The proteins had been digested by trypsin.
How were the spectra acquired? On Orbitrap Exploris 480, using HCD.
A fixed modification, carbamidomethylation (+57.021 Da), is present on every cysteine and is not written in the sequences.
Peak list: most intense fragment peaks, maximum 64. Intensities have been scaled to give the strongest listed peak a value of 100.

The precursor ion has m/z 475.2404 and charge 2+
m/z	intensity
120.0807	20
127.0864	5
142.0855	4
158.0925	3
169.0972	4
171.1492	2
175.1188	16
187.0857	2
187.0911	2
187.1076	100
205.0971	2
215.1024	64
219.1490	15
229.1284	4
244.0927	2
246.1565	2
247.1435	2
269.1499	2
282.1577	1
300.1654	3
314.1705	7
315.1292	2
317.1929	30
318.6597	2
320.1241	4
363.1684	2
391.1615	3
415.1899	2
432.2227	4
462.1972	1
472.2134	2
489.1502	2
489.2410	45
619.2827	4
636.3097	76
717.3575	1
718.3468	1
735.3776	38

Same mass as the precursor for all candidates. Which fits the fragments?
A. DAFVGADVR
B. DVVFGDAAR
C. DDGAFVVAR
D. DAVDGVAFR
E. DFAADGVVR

DVVFGDAAR, choice B. b and y ions matched: 1 for A, 10 for B, 2 for C, 1 for D and 1 for E.

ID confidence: high
Annotation: 120.0807 F immonium; 158.0925 y_1-NH3; 175.1188 y_1; 187.1076 a_2; 205.0971 FG internal; 215.1024 b_2; 219.1490 VF-CO internal; 229.1284 y_2-NH3; 244.0927 GDA internal; 246.1565 y_2; 247.1435 VF internal; 300.1654 y_3-NH3; 314.1705 b_3; 315.1292 GDAA internal; 317.1929 y_3; 318.6597 y_6^2; 320.1241 FGD internal; 391.1615 FGDA internal; 415.1899 y_4-NH3; 432.2227 y_4; 472.2134 y_5-NH3; 489.2410 y_5; 619.2827 y_6-NH3; 636.3097 y_6; 718.3468 y_7-NH3; 735.3776 y_7